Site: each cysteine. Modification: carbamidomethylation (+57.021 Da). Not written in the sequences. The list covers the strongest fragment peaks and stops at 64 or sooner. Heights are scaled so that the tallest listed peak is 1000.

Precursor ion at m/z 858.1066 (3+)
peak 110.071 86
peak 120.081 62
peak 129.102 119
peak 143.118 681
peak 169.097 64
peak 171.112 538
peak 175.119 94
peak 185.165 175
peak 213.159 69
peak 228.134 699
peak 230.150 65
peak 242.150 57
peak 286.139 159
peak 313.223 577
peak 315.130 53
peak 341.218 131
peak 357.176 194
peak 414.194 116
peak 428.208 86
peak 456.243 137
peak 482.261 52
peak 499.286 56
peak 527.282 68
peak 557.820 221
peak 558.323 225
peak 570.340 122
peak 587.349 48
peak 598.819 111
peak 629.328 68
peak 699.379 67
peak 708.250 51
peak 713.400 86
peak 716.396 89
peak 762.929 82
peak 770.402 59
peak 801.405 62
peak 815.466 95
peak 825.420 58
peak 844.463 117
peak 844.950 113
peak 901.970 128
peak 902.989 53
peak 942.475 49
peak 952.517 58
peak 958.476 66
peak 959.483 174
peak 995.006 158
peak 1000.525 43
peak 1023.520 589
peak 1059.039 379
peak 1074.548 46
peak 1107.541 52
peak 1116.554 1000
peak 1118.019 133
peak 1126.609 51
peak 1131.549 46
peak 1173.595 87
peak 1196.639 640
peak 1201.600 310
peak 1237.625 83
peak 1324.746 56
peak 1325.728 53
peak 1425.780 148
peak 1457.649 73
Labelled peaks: 110.071 immonium H, 120.081 immonium F, 143.118 a2, 171.112 b2, 175.119 y1, 185.165 int VL-CO, 213.159 int VL, 228.134 b3, 230.150 int TK, 242.150 int AGI, 286.139 int GID, 313.223 a4, 315.130 int DAGA, 341.218 b4, 357.176 int AGID, 456.243 b5, 499.286 a6, 527.282 b6, 587.349 y5, 598.819 y10²⁺, 713.400 y12²⁺, 716.396 y6, 762.929 y13²⁺, 801.405 y22³⁺, 815.466 y7, 844.463 y14²⁺, 901.970 y15²⁺, 952.517 y8, 959.483 y16²⁺, 995.006 y17²⁺, 1023.520 y18²⁺, 1059.039 y19²⁺, 1107.541 b21²⁺, 1116.554 y20²⁺, 1196.639 y10, 1201.600 y22²⁺, 1324.746 y11, 1425.780 y12
Leading candidate: VAGIDAGADDYVTKPFHVEEVLAR - 99%
PTMs: none
Theoretical neutral mass: 2571.2969 Da
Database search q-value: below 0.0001
Observed mass: 2571.298 Da

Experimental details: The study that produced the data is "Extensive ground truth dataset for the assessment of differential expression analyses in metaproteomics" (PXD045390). The protein sample was treated with trypsin for digestion. Fragmentation by HCD; spectra measured on Orbitrap Exploris 480.